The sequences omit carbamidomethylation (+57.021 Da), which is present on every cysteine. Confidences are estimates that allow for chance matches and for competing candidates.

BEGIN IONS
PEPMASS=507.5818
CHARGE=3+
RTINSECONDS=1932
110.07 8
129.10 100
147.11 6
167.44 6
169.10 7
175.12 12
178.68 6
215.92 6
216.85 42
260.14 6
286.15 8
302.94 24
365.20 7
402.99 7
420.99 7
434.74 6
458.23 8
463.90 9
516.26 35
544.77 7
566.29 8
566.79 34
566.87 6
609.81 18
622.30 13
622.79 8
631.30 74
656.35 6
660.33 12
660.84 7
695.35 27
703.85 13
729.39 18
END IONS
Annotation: 175.12: y1, 516.26: y8^2, 566.79: y9^2, 631.30: y10^2, 695.35: y11^2, 463.90: y11^3, 260.14: b2, 622.30: y10-H2O^2, 622.79: y10-NH3^2
Interpretation: MKETPLSNCERR
Certainty: 90%
Molecular formula: C60H105N21O21S2
Calculated mass: 1519.7235 Da
Backbone bonds with an ion: 5 of 11
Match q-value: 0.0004
Precursor neutral mass: 1519.724 Da
Stretches of unproven order: P5-R11

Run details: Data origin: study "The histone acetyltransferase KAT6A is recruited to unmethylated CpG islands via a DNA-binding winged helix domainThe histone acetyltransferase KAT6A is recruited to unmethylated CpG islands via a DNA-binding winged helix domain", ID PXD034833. The biological source of the sample is Homo sapiens. The sample: strain: HEK293; material: cells; extract: FLAG immunoprecipitation. The digestion used trypsin. The spectra come from Q Exactive HF, and fragmentation was by HCD.